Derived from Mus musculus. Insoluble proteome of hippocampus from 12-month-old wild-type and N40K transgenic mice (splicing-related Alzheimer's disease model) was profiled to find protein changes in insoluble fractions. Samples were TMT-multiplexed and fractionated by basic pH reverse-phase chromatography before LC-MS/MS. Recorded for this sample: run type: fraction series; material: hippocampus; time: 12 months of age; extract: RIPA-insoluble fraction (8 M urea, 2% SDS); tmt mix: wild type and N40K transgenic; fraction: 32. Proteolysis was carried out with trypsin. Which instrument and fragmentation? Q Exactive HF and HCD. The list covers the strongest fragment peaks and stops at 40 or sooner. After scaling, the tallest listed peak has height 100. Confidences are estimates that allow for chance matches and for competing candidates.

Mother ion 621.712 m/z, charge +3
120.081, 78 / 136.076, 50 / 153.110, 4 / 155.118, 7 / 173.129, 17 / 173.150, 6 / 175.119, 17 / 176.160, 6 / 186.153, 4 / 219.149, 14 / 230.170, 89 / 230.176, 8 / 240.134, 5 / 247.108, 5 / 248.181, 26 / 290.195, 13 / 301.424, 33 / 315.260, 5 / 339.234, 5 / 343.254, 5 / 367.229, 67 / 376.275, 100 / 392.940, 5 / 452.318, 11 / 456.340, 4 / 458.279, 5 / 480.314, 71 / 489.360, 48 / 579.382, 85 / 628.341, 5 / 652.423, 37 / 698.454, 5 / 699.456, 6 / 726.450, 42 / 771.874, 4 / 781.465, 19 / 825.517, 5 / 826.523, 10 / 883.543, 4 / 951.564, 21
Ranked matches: {"[+229.1629]-HIVFVGSIEYLK[+229.1629]": "99%"}
Modifications: a TMT 6/10/11-plex tag on the N-terminus and a TMT 6/10/11-plex tag on K12; Formula: C84[13C]8H145N17[15N]2O21; Monoisotopic mass: 1862.1072 Da; Explained intensity: 79%; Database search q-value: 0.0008; Protein: Calcium-activated potassium channel subunit alpha-1 (Kcnma1, Q08460); Residues: 822-833; Taxon: Mus musculus; Order not fixed by the main ion series: G6-I8
Identified fragments: {"376.275": "y1", "230.170": "tag ion", "579.382": "b3", "120.081": "F immonium", "480.314": "b2", "367.229": "b1", "136.076": "Y immonium", "489.360": "y2", "726.450": "b4", "652.423": "y3", "951.564": "b7-H2O", "781.465": "y4", "290.195": "b3(2+)", "452.318": "a2", "825.517": "b5", "339.234": "a1", "698.454": "a4"}